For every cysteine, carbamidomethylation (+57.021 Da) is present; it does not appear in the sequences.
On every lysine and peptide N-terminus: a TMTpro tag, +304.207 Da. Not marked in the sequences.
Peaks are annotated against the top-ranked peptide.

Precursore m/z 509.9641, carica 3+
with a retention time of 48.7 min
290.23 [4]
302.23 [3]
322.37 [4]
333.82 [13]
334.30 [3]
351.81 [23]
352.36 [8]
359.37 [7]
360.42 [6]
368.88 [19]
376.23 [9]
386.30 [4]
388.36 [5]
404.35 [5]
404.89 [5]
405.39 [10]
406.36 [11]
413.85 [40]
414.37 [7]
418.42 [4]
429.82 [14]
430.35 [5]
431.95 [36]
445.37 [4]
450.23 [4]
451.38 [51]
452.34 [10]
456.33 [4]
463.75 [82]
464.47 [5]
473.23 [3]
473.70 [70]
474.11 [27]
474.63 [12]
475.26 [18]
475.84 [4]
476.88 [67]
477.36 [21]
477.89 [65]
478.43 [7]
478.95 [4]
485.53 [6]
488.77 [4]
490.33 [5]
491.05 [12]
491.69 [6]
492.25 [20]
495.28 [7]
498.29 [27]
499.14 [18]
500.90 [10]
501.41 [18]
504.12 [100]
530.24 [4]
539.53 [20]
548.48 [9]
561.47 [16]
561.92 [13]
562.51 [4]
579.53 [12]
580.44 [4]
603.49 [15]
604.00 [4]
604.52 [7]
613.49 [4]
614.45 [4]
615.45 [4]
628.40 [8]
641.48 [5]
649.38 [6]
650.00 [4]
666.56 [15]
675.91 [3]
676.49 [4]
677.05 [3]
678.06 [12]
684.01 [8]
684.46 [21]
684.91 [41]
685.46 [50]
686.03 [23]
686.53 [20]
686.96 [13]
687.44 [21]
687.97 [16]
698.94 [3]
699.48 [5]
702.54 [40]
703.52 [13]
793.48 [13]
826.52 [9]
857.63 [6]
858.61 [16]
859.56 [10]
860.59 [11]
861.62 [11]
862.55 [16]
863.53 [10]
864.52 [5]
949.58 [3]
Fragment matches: 451.38 y(1) +K, 579.53 y(2) +Q, 666.56 y(3) +S, 333.82 y(3)++, 826.52 y(4) +C, 413.85 y(4)++, 463.75 y(5)++ +V, 404.35 b(1) +V, 603.49 b(3) +QA, 702.54 b(4) +V, 351.81 b(4)++, 862.55 b(5) +C, 431.95 b(5)++, 949.58 b(6) +S, 539.53 b(7)++ +Q, 376.23 a(1), 504.12 parent-H2O+++, 452.34 y(1) 13C, 580.44 y(2) 13C, 703.52 b(4) 13C, 863.53 b(5) 13C
Assignment: VQAVCSQK - high, 99%
Modifications: only the fixed ones; Elemental formula: C53[13C]14H116N14[15N]4O19S; Protein: Ribonuclease pancreatic (RNASE1, P61823); Order not fixed by the main ion series: Q2-A3

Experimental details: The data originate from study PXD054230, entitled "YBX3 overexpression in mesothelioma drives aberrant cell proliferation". Material from Homo sapiens was analysed. Sample details: material: cultured cells; extract: OOPS interface (RNA-bound proteins); mixed conditions: mesothelioma patient-derived cell lines 7T, 8T, 13T and healthy primary control cells. Protease for the digest: trypsin. Tandem mass spectra were obtained on Orbitrap Fusion Lumos by means of CID fragmentation. Fragment m/z values are accurate only to about 0.5.